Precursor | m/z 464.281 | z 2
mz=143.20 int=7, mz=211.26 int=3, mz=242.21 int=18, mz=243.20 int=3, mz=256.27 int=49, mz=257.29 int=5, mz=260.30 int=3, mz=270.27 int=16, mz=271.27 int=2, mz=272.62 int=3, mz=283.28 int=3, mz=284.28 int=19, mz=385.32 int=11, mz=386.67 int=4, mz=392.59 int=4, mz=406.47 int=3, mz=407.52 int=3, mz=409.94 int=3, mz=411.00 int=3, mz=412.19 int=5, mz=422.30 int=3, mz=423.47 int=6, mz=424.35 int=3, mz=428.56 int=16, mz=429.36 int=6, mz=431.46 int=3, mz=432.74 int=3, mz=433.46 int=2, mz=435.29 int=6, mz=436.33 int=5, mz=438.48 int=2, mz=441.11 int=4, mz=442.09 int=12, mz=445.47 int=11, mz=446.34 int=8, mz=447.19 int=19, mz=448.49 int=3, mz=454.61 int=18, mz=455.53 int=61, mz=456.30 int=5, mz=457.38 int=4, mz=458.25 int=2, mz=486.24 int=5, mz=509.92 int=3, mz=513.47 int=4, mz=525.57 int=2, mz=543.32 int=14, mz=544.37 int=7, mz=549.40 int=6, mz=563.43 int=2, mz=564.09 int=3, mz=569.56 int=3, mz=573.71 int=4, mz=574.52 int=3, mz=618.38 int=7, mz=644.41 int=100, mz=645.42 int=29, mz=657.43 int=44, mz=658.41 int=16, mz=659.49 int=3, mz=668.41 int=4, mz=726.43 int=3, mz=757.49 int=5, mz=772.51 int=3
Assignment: [Carbamidomethyl]-IITGPEIK
Probability: 0.65
Fragment annotation: y2 at 260.30, y4 at 486.24, y5 at 543.32, y6 at 644.41, y7 at 757.49, b2 at 284.28, b3 at 385.32, b6 at 668.41, y2-H2O at 242.21, a1 at 143.20, a2 at 256.27, p-H2O(2+) at 455.53, y6 isotope at 645.42

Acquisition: The sample originates from Homo sapiens. Experimental condition: material: brain tissue; extract: decellularized extracellular matrix. enzyme=trypsin. Mass spectrometer LTQ Orbitrap Velos, fragmentation CID. Expect fragment mass errors of up to 0.5 m/z.